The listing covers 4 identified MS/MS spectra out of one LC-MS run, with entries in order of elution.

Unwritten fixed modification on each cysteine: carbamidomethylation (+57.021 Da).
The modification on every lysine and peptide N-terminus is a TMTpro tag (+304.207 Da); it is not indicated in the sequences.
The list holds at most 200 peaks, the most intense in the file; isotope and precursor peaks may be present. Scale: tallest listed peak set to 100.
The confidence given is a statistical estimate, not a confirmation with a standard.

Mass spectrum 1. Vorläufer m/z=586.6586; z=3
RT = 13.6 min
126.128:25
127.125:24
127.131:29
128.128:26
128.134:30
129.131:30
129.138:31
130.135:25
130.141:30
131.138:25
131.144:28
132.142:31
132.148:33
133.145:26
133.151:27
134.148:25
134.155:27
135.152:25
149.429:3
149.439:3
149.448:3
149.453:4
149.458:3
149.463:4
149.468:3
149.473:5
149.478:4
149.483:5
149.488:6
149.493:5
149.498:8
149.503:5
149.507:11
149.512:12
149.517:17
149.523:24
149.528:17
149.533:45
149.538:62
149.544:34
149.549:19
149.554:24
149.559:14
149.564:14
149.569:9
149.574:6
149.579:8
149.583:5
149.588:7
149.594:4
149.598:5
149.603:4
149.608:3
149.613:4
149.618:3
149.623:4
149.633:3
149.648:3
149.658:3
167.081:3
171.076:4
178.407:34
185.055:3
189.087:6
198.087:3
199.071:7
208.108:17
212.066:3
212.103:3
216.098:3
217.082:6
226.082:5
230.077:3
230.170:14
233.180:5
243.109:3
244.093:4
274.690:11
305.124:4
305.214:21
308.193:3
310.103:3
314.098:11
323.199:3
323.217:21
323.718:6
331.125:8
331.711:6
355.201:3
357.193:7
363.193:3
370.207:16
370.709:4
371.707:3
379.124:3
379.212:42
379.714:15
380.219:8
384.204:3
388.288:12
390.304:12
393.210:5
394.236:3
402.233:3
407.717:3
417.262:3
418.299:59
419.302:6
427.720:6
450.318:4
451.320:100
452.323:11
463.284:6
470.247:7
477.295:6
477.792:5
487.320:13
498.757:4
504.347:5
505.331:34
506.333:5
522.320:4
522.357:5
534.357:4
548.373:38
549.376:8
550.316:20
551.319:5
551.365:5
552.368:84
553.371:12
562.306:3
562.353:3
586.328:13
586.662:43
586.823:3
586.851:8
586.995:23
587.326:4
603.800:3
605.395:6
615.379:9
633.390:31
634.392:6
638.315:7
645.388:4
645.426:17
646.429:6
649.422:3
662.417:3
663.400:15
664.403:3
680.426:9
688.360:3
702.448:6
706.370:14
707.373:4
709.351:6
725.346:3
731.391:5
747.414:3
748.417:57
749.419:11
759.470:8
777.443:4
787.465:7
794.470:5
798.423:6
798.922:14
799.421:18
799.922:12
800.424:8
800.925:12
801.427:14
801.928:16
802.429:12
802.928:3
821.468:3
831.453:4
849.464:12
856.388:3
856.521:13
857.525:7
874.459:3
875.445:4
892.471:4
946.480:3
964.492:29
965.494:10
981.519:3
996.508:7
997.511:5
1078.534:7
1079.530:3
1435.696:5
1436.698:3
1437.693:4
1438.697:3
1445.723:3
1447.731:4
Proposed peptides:
1) LSQDTDNQTK	99%
Backbone bonds with an ion: 9 of 9; Source protein: F-box only protein 9 (FBXO9, Q9UK97)
Peak assignments:
ion	m/z
tag reporter	126.128
tag reporter	127.125
tag reporter	127.131
tag reporter	128.128
tag reporter	128.134
tag reporter	129.131
tag reporter	129.138
tag reporter	130.135
tag reporter	130.141
tag reporter	131.138
tag reporter	131.144
tag reporter	132.142
tag reporter	132.148
tag reporter	133.145
tag reporter	133.151
tag reporter	134.148
tag reporter	134.155
tag reporter	135.152
intact tag	305.214
internal SQD	331.125
y3-H2O²⁺	331.711
a1	390.304
b1	418.299
b1 isotope	419.302
y1	451.320
y1 isotope	452.323
b2-H2O	487.320
b2	505.331
b2 isotope	506.333
y2-H2O	534.357
y2	552.368
y2 isotope	553.371
a3	605.395
b3-H2O	615.379
b3	633.390
b3 isotope	634.392
y3-H2O	662.417
y3-NH3	663.400
y3-NH3 isotope	664.403
y3	680.426
b4-NH3	731.391
b4	748.417
b4 isotope	749.419
y4-NH3	777.443
y4	794.470
a5	821.468
b5-H2O	831.453
b5	849.464
y5-NH3	892.471
b6-H2O	946.480
b6	964.492
b6 isotope	965.494
b7	1078.534
b7 isotope	1079.530

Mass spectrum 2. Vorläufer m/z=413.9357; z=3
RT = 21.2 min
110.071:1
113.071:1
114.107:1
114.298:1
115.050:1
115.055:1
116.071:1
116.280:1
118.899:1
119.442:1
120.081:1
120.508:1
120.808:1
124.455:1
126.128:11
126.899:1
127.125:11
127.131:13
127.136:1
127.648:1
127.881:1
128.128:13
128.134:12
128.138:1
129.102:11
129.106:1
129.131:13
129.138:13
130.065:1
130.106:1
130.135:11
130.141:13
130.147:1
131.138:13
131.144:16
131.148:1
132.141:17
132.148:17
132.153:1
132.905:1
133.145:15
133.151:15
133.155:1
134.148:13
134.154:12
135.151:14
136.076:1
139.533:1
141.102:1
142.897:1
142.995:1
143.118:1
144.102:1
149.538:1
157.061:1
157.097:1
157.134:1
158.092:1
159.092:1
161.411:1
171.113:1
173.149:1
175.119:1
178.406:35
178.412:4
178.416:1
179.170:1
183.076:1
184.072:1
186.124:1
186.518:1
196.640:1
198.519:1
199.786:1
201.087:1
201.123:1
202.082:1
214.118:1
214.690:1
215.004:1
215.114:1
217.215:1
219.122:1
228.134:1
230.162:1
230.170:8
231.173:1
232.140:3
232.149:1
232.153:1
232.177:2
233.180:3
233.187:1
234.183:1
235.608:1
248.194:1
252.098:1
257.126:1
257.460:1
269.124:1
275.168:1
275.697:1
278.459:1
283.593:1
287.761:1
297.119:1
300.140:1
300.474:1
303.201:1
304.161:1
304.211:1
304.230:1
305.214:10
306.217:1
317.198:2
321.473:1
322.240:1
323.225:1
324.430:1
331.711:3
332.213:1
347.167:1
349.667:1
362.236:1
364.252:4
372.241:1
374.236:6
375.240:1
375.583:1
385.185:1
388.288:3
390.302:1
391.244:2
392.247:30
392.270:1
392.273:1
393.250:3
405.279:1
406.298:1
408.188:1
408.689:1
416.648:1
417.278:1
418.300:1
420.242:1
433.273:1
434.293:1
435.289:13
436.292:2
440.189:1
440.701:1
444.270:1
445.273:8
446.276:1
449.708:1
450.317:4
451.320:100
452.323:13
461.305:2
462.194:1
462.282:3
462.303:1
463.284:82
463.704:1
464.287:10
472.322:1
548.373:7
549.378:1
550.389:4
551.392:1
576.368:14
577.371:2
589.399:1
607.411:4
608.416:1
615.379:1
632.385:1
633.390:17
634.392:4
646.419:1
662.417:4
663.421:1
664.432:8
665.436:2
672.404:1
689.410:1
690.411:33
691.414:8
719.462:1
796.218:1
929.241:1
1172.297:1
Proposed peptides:
1) LASGGVK	90%
Backbone bonds with an ion: 5 of 6; Source protein: Steryl-sulfatase (STS, P08842)
Peak assignments:
ion	m/z
internal GG	115.050
tag reporter	126.128
tag reporter	127.125
tag reporter	127.131
tag reporter	127.136
tag reporter	128.128
tag reporter	128.134
tag reporter	128.138
internal GV-CO	129.102
tag reporter	129.131
tag reporter	129.138
tag reporter	130.135
tag reporter	130.141
tag reporter	130.147
tag reporter	131.138
tag reporter	131.144
tag reporter	131.148
tag reporter	132.141
tag reporter	132.148
tag reporter	132.153
tag reporter	133.145
tag reporter	133.151
tag reporter	133.155
tag reporter	134.148
tag reporter	134.154
tag reporter	135.151
internal GV	157.097
internal SGG-H2O	184.072
internal SGG	202.082
internal GGV	214.118
y2²⁺	275.697
y3²⁺	304.211
intact tag	305.214
intact tag isotope	306.217
a1	390.302
b1	418.300
y1-NH3	434.293
y1	451.320
y1 isotope	452.323
a3	548.373
a3 isotope	549.378
y2	550.389
y2 isotope	551.392
b3	576.368
b3 isotope	577.371
y3-H2O	589.399
y3	607.411
y3 isotope	608.416
b4-H2O	615.379
b4	633.390
b4 isotope	634.392
y4-H2O	646.419
a5	662.417
a5 isotope	663.421
y4	664.432
y4 isotope	665.436
b5-H2O	672.404
b5	690.411
b5 isotope	691.414

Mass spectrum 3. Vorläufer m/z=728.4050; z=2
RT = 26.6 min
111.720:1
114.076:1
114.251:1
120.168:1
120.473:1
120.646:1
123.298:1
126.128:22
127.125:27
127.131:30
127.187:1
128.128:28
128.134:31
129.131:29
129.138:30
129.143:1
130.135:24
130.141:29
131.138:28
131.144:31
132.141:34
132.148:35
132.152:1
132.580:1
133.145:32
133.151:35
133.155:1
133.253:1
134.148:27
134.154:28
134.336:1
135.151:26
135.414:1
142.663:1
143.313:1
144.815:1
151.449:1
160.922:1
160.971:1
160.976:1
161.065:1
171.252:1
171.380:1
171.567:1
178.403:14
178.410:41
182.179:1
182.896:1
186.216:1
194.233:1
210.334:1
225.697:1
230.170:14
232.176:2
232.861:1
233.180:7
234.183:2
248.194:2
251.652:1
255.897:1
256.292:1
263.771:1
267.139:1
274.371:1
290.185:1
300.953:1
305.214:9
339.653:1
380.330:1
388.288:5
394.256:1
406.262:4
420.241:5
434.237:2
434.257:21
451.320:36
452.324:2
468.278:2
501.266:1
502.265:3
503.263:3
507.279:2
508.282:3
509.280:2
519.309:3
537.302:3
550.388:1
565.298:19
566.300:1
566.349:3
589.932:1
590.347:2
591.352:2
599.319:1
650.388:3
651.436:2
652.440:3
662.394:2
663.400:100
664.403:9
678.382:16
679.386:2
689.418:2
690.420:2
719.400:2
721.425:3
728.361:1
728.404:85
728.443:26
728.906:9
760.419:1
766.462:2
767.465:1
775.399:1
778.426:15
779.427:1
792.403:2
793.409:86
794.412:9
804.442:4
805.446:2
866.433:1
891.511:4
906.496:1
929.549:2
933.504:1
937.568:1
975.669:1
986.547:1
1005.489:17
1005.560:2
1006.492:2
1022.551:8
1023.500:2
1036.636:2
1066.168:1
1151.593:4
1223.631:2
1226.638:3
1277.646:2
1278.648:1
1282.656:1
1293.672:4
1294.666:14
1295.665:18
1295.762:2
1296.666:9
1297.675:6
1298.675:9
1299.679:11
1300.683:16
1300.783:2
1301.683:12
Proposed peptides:
1) EMIDPDK	99%
Backbone bonds with an ion: 6 of 6; Source protein: Zinc finger protein 346 (ZNF346, Q9UL40)
Peak assignments:
ion	m/z
tag reporter	126.128
tag reporter	127.125
tag reporter	127.131
tag reporter	128.128
tag reporter	128.134
tag reporter	129.131
tag reporter	129.138
tag reporter	129.143
tag reporter	130.135
tag reporter	130.141
tag reporter	131.138
tag reporter	131.144
tag reporter	132.141
tag reporter	132.148
tag reporter	132.152
tag reporter	133.145
tag reporter	133.151
tag reporter	133.155
tag reporter	134.148
tag reporter	134.154
tag reporter	135.151
intact tag	305.214
a1	406.262
b1	434.257
y1	451.320
y1 isotope	452.324
a2	537.302
b2	565.298
b2 isotope	566.300
y2	566.349
a3	650.388
y3	663.400
y3 isotope	664.403
b3	678.382
b3 isotope	679.386
parent-H2O²⁺	719.400
parent²⁺	728.404
parent²⁺ isotope	728.906
y4-H2O	760.419
b4-H2O	775.399
y4	778.426
y4 isotope	779.427
b4	793.409
b4 isotope	794.412
y5	891.511
b6	1005.489
b6 isotope	1006.492
y6	1022.551

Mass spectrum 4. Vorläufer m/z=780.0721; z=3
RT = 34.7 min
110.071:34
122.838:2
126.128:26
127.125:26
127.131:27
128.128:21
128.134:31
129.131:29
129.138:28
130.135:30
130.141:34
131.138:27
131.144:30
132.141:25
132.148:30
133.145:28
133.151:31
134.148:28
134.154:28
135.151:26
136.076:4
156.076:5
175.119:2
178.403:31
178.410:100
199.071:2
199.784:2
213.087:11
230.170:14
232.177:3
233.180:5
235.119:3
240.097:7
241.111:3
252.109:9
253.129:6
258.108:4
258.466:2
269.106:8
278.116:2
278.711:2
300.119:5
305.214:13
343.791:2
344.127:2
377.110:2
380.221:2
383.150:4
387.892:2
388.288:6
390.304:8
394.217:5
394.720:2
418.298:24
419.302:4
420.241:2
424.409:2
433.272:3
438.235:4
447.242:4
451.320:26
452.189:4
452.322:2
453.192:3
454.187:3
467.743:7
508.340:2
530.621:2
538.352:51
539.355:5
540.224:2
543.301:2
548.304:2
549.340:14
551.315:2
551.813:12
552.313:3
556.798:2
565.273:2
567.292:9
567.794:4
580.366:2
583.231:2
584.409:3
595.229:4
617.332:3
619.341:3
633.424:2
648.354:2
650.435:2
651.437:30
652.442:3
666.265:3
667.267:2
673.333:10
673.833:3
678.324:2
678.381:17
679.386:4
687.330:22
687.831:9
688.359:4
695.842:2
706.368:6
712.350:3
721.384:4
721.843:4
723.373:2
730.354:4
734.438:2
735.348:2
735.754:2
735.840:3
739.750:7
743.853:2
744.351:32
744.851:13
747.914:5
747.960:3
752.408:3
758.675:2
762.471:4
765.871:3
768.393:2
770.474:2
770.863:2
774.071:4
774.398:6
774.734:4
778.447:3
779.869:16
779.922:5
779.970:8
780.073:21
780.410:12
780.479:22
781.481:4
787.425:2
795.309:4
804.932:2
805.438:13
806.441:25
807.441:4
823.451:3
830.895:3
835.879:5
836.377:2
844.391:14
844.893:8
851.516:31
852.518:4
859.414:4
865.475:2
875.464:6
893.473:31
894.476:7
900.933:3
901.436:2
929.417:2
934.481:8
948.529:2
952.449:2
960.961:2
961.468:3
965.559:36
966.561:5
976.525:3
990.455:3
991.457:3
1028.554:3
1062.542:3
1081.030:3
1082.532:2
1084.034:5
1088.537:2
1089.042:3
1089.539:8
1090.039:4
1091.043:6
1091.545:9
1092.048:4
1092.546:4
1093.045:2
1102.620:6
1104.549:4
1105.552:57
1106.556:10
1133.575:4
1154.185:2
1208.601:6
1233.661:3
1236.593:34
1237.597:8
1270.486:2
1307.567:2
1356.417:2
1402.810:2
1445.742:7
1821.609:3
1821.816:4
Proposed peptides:
1) IMEQSPDMHNAEISK	99%
Backbone bonds with an ion: 12 of 14
Peak assignments:
ion	m/z
imm H	110.071
tag reporter	126.128
tag reporter	127.125
tag reporter	127.131
tag reporter	128.128
tag reporter	128.134
tag reporter	129.131
tag reporter	129.138
tag reporter	130.135
tag reporter	130.141
tag reporter	131.138
tag reporter	131.144
tag reporter	132.141
tag reporter	132.148
tag reporter	133.145
tag reporter	133.151
tag reporter	134.148
tag reporter	134.154
tag reporter	135.151
internal PD	213.087
internal EQ-H2O	240.097
internal MH-CO	241.111
internal HN	252.109
internal EQ	258.108
internal MH	269.106
internal SPD	300.119
intact tag	305.214
internal PDM	344.127
internal MHN	383.150
a1	390.304
b1	418.298
b1 isotope	419.302
y1	451.320
internal HNAE	452.189
y1 isotope	452.322
internal MHNA	454.187
y2	538.352
y2 isotope	539.355
y7-NH3²⁺	543.301
b2	549.340
y7²⁺	551.813
y7²⁺ isotope	552.313
internal PDMHN	595.229
y8²⁺	617.332
y3-H2O	633.424
y3	651.437
y3 isotope	652.442
internal PDMHNA	666.265
internal PDMHNA isotope	667.267
b9-H2O²⁺	678.324
b3	678.381
b3 isotope	679.386
b9²⁺	687.330
b9²⁺ isotope	687.831
y10²⁺	723.373
b10-H2O²⁺	735.348
b10-NH3²⁺	735.840
b10²⁺	744.351
b10²⁺ isotope	744.851
y4-H2O	762.471
b11-H2O²⁺	770.863
parent-H2O³⁺	774.071
parent-H2O³⁺ isotope	774.398
parent-H2O³⁺ 2nd isotope	774.734
a4	778.447
parent³⁺	780.073
parent³⁺ isotope	780.410
b4	806.441
b4 isotope	807.441
b12-NH3²⁺	835.879
b12-NH3²⁺ isotope	836.377
b12²⁺	844.391
b12²⁺ isotope	844.893
y5	851.516
y5 isotope	852.518
a5	865.475
b5-H2O	875.464
b5	893.473
b5 isotope	894.476
b13²⁺	900.933
b13²⁺ isotope	901.436
y6-NH3	948.529
y14-NH3²⁺	952.449
y14²⁺	960.961
y14²⁺ isotope	961.468
y6	965.559
y6 isotope	966.561
y7	1102.620
b7	1105.552
b7 isotope	1106.556
a8	1208.601
y8	1233.661
b8	1236.593
b8 isotope	1237.597
y10	1445.742

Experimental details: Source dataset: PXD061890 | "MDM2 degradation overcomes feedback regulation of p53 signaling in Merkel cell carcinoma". The biological material was derived from Homo sapiens. Proteolysis was carried out with trypsin. Mass spectrometer: Orbitrap Fusion Lumos. Fragmentation method: HCD.